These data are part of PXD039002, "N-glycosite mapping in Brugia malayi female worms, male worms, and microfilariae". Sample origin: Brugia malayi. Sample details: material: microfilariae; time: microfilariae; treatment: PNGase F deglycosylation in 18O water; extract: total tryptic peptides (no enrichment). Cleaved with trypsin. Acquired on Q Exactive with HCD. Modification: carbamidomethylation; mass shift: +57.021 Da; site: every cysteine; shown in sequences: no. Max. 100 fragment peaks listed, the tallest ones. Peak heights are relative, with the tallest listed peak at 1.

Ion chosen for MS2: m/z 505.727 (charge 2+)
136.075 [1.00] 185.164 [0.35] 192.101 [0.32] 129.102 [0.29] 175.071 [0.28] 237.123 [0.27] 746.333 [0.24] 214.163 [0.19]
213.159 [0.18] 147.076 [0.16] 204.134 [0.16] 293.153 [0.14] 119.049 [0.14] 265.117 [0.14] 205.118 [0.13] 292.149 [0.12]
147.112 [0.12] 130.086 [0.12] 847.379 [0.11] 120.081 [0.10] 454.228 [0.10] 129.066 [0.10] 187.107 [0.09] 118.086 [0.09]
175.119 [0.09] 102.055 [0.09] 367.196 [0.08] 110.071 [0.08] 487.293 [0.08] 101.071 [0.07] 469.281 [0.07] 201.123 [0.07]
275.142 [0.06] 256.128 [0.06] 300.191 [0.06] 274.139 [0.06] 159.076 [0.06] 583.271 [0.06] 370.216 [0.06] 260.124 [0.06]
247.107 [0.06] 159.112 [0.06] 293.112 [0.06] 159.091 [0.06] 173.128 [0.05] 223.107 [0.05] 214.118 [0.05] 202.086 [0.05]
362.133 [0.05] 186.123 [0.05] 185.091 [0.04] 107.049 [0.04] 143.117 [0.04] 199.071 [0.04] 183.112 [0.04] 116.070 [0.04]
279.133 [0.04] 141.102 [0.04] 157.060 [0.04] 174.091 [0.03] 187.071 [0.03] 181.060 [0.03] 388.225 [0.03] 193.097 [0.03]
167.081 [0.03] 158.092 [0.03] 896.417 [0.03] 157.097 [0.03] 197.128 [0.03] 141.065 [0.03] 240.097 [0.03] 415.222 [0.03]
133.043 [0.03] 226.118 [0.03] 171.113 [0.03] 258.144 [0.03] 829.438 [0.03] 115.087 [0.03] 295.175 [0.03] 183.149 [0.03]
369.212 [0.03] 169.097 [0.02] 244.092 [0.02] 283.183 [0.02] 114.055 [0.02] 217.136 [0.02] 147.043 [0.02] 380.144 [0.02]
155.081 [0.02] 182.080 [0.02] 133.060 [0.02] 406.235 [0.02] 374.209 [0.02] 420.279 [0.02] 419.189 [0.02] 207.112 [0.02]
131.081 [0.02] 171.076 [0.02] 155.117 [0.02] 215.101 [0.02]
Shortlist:
#1 YTYESYGK (0.99)
Monoisotopic mass: 1009.4393 Da | Backbone bonds with an ion: 7 of 7
Peak annotations:
102.055 E immonium
129.102 y1-H2O
130.086 y1-NH3
136.075 Y immonium
147.112 y1
186.123 y2-H2O
187.107 y2-NH3
204.134 y2
237.123 a2
247.107 b2-H2O
265.117 b2
362.133 YES-H2O internal
367.196 y3
380.144 YES internal
454.228 y4
583.271 y5
746.333 y6
847.379 y7